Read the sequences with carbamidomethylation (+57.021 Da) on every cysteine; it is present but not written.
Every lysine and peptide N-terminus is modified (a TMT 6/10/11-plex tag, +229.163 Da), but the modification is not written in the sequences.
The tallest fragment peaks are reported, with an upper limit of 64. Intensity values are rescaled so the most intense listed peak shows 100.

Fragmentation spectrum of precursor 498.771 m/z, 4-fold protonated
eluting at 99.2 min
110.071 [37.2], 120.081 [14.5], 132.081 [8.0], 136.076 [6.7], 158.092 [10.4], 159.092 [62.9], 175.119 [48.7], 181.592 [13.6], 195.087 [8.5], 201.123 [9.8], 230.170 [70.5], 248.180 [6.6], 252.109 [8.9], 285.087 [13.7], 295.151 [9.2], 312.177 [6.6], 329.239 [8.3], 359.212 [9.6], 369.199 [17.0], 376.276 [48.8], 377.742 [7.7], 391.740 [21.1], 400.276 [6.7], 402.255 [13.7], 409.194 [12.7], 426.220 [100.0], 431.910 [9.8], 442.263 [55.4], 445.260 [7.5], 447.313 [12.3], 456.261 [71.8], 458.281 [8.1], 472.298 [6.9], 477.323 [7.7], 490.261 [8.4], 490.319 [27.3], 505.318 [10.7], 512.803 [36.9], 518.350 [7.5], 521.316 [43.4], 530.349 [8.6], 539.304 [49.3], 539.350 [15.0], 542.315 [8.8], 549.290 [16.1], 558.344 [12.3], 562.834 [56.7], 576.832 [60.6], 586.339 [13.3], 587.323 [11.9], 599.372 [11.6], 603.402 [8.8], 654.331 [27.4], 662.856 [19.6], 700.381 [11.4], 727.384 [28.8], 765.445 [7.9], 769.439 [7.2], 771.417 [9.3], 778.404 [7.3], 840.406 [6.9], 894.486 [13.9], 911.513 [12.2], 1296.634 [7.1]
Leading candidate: VARPEELQWDLGGHR (prob. 99%)
PTMs: only the fixed ones
Fragment matches: immonium H (110.071), y1-NH3 (158.092), immonium W (159.092), y1 (175.119), internal-GH (195.087), whole tag (230.170), internal-GGH (252.109), y2-NH3 (295.151), y2 (312.177), b1 (329.239), y3 (369.199), b5++ (391.740), b2 (400.276), y4-NH3 (409.194), y4 (426.220), b6++ (456.261), b7++ (512.803), y5 (539.304), b3-NH3 (539.350), b8++ (576.832), y6 (654.331), b10++ (727.384), b5-NH3 (765.445), y7 (840.406), b6-NH3 (894.486), b6 (911.513)

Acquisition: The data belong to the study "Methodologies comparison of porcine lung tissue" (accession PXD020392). Source organism: Sus scrofa domesticus. Experimental condition: material: lung tissue; tmt mix: control and hydrogen sulfide inhalation lung samples; fraction: fraction 4. Digested with trypsin. Measured on Orbitrap Fusion Lumos (HCD).